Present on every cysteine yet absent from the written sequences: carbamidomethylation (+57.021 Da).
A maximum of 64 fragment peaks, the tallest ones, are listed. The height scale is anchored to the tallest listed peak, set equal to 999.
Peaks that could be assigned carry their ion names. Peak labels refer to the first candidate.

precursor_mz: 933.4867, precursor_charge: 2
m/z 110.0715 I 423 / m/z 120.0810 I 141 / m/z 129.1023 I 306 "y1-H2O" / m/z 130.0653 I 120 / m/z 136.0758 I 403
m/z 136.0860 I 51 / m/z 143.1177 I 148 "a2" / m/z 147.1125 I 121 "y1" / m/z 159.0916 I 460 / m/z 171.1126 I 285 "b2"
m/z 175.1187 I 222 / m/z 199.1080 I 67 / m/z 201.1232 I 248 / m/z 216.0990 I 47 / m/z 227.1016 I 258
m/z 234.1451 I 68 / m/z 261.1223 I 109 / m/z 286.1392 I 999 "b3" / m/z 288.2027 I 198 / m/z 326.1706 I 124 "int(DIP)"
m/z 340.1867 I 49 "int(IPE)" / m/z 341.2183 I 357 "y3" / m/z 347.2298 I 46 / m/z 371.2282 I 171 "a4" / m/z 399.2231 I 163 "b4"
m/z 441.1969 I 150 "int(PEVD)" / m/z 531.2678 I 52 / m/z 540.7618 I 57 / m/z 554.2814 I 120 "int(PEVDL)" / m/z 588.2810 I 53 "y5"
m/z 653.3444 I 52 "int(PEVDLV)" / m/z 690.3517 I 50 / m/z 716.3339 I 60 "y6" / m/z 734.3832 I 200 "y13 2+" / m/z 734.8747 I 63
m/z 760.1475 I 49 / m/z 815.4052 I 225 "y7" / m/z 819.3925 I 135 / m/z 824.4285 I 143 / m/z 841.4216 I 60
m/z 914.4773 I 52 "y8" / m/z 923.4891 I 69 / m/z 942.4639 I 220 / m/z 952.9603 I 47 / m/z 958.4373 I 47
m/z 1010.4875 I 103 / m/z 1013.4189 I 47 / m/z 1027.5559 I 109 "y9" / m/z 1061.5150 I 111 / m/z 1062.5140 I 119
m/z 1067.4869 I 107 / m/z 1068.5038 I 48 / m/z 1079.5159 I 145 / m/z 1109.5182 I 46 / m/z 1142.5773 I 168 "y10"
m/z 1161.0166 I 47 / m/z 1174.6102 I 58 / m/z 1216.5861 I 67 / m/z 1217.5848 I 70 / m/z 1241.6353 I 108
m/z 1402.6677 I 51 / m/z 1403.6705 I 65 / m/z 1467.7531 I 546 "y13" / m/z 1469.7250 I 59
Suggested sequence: GLDIPEVDLVVQSCPPK, 0.99
Backbone bonds with an ion: 11 of 16 | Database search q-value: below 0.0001 | Taxon: Mus musculus | Residues the ladder does not order: G1-L2, P5-V7, S13-C14

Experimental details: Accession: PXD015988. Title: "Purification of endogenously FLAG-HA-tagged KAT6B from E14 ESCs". The sample analysed here came from Mus musculus. Experimental condition: strain: E14 embryonic stem cells; material: nuclear extract; genotype: endogenous N-terminal FLAG-HA-tagged Kat6b; treatment: FLAG affinity purification, bait KAT6B; extract: anti-FLAG pull-down eluate, in-gel trypsin digest. Proteolysis was carried out with trypsin. Fragment spectra were generated by HCD and measured on Orbitrap Fusion Lumos.